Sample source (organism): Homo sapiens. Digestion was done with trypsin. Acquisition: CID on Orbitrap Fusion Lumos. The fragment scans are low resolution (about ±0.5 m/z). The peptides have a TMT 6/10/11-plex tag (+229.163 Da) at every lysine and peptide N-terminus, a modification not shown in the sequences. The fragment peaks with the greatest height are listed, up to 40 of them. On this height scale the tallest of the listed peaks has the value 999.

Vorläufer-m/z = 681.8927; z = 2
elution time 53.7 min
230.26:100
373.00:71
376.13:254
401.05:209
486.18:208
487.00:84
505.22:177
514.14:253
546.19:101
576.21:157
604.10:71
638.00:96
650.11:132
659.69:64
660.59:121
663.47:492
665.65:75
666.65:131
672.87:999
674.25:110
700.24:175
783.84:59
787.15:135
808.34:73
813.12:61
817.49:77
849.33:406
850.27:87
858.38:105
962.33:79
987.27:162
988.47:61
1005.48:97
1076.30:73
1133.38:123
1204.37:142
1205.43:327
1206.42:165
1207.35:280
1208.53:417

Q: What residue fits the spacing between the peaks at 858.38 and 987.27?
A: The observed gap, 128.89, agrees with the residue mass of glutamate (E), 129.04.

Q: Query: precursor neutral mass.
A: 1361.771 Da; that is (m/z − 1.00728) times 2.

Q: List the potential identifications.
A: GNIWSAEK (confidence 0.99)

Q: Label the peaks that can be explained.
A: p-H2O^2 = 672.87, y4 = 663.47, y5 = 849.33, y1 = 376.13, b3 = 514.14, b2 = 401.05, a3 = 486.18, y2 = 505.22, b4 = 700.24, b7 = 987.27, y3 = 576.21, b5 = 787.15, b6 = 858.38, y5 iso1 = 850.27, y6 = 962.33, a2 = 373.00, b7 iso1 = 988.47

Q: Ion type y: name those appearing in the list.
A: y1, y2, y3, y4, y5 and y6.

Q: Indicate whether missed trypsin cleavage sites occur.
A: Count: 0.

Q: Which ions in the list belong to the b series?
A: b2, b3, b4, b5, b6 and b7.